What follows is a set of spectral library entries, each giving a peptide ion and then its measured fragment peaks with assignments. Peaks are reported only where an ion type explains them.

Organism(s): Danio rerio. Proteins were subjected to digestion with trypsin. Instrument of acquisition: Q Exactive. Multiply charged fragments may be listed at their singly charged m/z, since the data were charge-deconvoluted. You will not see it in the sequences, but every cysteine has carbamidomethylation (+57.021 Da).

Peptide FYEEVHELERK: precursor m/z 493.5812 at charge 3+
102.055: 58 imm(E), 110.072: 174 imm(H), 120.081: 999 imm(F), 129.102: 111 y1-H2O, 130.086: 33 y1-NH3, 136.076: 461 imm(Y),
147.113: 77 y1, 231.097: 29 int(EE-CO), 237.135: 26 int(VH), 259.091: 43 int(EE), 265.118: 59 int(YE-CO), 283.144: 315 a2,
293.113: 80 int(YE), 303.213: 40 y2, 311.139: 37 b2, 422.155: 73 int(YEE), 511.274: 39 y8-H2O(2+), 520.279: 40 y8(2+),
545.340: 72 y4, 674.383: 188 y5, 811.441: 365 y6, 910.512: 106 y7, 1039.543: 23 y8, 1150.583: 233 y9-H2O,
1168.592: 316 y9, 1331.656: 326 y10
How sure: 99%

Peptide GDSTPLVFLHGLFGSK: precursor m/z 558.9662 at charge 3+
110.071: 219 imm(H), 120.081: 429 imm(F), 129.102: 234 y1-H2O, 130.086: 142 y1-NH3, 145.060: 133 a2, 147.113: 219 y1,
173.055: 285 b2, 183.149: 510 int(PL-CO), 211.144: 595 int(PL), 242.078: 189 b3-H2O, 310.212: 201 int(PLV), 343.125: 169 b4-H2O,
438.234: 112 y4, 457.279: 99 int(PLVF), 552.813: 259 y10(2+), 608.343: 495 y6, 745.399: 441 y7, 817.402: 163 b8,
858.476: 159 y8, 1005.553: 439 y9, 1104.618: 157 y10, 1314.755: 999 y12
How sure: 99%

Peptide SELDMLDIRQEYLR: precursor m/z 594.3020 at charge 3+
102.056: 34 imm(E), 104.053: 32 imm(M), 136.076: 157 imm(Y), 175.119: 127 y1, 189.087: 436 a2, 217.082: 383 b2,
219.080: 42 int(DM-CO), 229.118: 45 int(LD), 247.074: 26 int(DM), 451.265: 38 y3, 717.848: 26 y11-NH3(2+), 847.438: 25 y13(2+),
864.466: 25 y6, 977.551: 703 y7, 1075.547: 36 y8-NH3, 1092.582: 114 y8, 1205.662: 112 y9, 1336.705: 480 y10,
1451.729: 655 y11, 1564.811: 999 y12
How sure: 99%